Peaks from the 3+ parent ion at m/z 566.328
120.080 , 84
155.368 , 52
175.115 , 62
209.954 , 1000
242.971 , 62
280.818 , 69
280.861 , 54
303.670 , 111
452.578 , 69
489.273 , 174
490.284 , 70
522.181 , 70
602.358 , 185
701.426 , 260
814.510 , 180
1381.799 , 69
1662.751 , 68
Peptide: AVQGITGNAAIVISNIR
Certainty: 0.90
Mods: none | Molecular formula: C73H129N23O23 | Calculated monoisotopic mass: 1695.9632 Da | Bond coverage: 4 of 16 | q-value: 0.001 | Neutral mass: 1695.962 Da | Stretches of unproven order: A1-A10, S14-R17
Fragment assignments: 489.273 [y4]; 602.358 [y5]; 701.426 [y6]; 814.510 [y7]; 1381.799 [y14-NH3]

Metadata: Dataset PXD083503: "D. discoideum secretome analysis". Derived from Dictyostelium discoideum. The sample: material: culture supernatant (secretome); treatment: starvation; time: 6 h; medium: phosphate buffer-sorbitol with 100 µM CaCl2. The sample was digested using trypsin. Source instrument: Q Exactive.